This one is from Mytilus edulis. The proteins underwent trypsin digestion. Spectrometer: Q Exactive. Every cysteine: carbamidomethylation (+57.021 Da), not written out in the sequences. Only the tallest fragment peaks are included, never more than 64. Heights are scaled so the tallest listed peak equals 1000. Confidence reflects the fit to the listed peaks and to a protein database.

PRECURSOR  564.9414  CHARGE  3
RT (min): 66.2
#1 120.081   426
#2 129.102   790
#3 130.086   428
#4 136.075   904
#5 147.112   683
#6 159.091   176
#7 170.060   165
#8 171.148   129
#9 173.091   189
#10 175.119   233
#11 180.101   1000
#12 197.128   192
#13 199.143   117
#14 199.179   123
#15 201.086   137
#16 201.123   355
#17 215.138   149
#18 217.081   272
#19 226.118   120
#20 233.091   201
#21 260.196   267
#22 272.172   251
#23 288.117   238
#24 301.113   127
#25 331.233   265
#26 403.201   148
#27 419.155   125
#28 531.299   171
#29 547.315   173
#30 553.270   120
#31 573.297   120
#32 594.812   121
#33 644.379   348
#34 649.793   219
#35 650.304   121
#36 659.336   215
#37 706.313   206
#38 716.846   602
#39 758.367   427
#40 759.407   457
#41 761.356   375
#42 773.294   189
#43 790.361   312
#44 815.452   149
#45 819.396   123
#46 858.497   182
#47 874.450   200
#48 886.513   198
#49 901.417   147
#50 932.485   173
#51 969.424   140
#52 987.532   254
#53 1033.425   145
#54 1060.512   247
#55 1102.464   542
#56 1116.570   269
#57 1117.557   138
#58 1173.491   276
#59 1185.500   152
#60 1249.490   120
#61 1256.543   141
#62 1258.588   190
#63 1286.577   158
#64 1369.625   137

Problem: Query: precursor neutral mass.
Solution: 1691.802 Da, where the mass equals 3 times (m/z − 1.00728).

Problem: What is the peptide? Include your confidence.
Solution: YNDALEEVDLKNNR, 90% / LM[Oxidation]DENREEITDALK, 5%
More than one sequence is compatible with the scan.

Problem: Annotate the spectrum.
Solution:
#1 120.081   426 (?)
#2 129.102   790 (?)
#3 130.086   428 (?)
#4 136.075   904 (immonium Y)
#5 147.112   683 (?)
#6 159.091   176 (?)
#7 170.060   165 (?)
#8 171.148   129 (?)
#9 173.091   189 (?)
#10 175.119   233 (y1)
#11 180.101   1000 (?)
#12 197.128   192 (?)
#13 199.143   117 (?)
#14 199.179   123 (?)
#15 201.086   137 (?)
#16 201.123   355 (?)
#17 215.138   149 (?)
#18 217.081   272 (?)
#19 226.118   120 (?)
#20 233.091   201 (?)
#21 260.196   267 (?)
#22 272.172   251 (?)
#23 288.117   238 (?)
#24 301.113   127 (?)
#25 331.233   265 (?)
#26 403.201   148 (y3)
#27 419.155   125 (?)
#28 531.299   171 (y4)
#29 547.315   173 (?)
#30 553.270   120 (?)
#31 573.297   120 (?)
#32 594.812   121 (?)
#33 644.379   348 (y5)
#34 649.793   219 (?)
#35 650.304   121 (?)
#36 659.336   215 (?)
#37 706.313   206 (b6)
#38 716.846   602 (?)
#39 758.367   427 (?)
#40 759.407   457 (y6)
#41 761.356   375 (?)
#42 773.294   189 (?)
#43 790.361   312 (?)
#44 815.452   149 (?)
#45 819.396   123 (?)
#46 858.497   182 (?)
#47 874.450   200 (?)
#48 886.513   198 (?)
#49 901.417   147 (?)
#50 932.485   173 (?)
#51 969.424   140 (?)
#52 987.532   254 (y8)
#53 1033.425   145 (?)
#54 1060.512   247 (?)
#55 1102.464   542 (?)
#56 1116.570   269 (y9)
#57 1117.557   138 (?)
#58 1173.491   276 (?)
#59 1185.500   152 (?)
#60 1249.490   120 (?)
#61 1256.543   141 (?)
#62 1258.588   190 (?)
#63 1286.577   158 (?)
#64 1369.625   137 (?)

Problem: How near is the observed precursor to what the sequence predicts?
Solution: Calculation gives m/z 564.9444, hence an error of -5.4 ppm.

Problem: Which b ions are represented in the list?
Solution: b6.